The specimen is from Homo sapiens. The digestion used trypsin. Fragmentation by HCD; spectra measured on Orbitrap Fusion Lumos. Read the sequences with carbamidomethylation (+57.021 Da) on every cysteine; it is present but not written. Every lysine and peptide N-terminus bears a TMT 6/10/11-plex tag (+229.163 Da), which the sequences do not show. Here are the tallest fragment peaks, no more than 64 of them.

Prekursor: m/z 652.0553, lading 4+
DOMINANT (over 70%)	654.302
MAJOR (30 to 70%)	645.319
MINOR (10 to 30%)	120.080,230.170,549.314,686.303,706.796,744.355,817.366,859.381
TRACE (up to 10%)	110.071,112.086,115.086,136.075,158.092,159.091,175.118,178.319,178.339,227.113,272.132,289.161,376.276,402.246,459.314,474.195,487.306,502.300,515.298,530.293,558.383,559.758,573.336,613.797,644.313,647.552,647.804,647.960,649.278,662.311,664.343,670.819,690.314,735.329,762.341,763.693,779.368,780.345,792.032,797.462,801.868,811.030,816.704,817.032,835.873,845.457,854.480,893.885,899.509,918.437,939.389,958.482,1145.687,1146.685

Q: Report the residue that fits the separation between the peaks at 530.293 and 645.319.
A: Peak-to-peak difference 115.026; matches aspartate (D), residue mass 115.027.

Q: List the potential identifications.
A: GGWDSRDDFNSGFRDDFLGGR
Probability: 99%

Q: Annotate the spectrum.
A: y1 at 175.12; y3 at 289.16; y4 at 402.25; y5 at 549.31; y6 at 664.34; y7 at 779.37; y11++ at 613.80; y12++ at 670.82; y13++ at 744.36; y14++ at 801.87; y15++ at 859.38; y17+++ at 654.30; b3 at 530.29; b4 at 645.32; b8++ at 559.76; b10++ at 690.31; b12++ at 762.34; b13++ at 835.87; b15+++ at 647.96; b16+++ at 686.30; b17+++ at 735.33; b19+++ at 792.03; b20+++ at 811.03; y1-NH3 at 158.09; y3-NH3 at 272.13; y8-NH3 at 918.44; y12-NH3++ at 662.31; a3 at 502.30; prec-H2O++++ at 647.55; prec-NH3++++ at 647.80; internal-DSRD at 474.20; R-NH3 immonium at 112.09; F immonium at 120.08; W immonium at 159.09; cleaved tag at 230.17

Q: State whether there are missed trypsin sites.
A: 2, on the C-terminal side of R6 and R14.